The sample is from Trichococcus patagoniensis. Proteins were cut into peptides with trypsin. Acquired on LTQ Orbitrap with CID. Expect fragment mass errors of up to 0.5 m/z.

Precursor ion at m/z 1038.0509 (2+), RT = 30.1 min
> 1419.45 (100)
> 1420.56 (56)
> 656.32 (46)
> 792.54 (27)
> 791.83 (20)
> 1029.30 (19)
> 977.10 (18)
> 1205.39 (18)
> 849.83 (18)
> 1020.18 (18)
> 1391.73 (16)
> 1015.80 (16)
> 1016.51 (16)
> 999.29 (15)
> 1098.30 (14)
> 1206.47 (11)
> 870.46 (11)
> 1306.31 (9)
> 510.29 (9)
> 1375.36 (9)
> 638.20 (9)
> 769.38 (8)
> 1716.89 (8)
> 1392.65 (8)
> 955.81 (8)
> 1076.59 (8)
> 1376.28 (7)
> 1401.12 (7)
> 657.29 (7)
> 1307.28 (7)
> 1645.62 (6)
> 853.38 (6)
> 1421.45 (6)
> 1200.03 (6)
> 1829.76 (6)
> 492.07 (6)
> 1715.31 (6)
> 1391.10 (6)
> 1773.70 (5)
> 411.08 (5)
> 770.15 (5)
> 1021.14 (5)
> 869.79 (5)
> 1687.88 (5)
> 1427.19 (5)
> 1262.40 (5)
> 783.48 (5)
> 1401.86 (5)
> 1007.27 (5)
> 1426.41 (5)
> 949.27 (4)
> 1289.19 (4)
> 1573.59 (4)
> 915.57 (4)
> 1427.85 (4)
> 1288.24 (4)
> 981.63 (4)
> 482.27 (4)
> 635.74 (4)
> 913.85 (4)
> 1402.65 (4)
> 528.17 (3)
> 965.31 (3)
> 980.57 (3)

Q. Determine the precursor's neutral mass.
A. Taking the proton mass 1.00728 off the m/z and then multiplying by 2 gives 2074.087 Da.

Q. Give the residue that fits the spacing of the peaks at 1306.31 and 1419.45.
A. Gap of 113.14 observed, consistent with residue mass 113.08 for leucine or isoleucine (L/I).

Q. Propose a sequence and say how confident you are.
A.
- TFEDRGTGIVETLPGAAGGVK - very strong

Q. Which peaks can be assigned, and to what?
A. 638.20: y_8-H2O | 656.32: y_8 | 657.29: y_8 isotope | 769.38: y_9 | 791.83: y_17^2+ | 853.38: y_10-NH3 | 870.46: y_10 | 913.85: y_19^2+ | 949.27: a_9 | 977.10: b_9 | 999.29: y_11 | 1098.30: y_12 | 1205.39: b_11 | 1206.47: b_11 isotope | 1306.31: b_12 | 1307.28: b_12 isotope | 1419.45: b_13 | 1420.56: b_13 isotope | 1426.41: y_16 | 1573.59: b_15 | 1829.76: b_19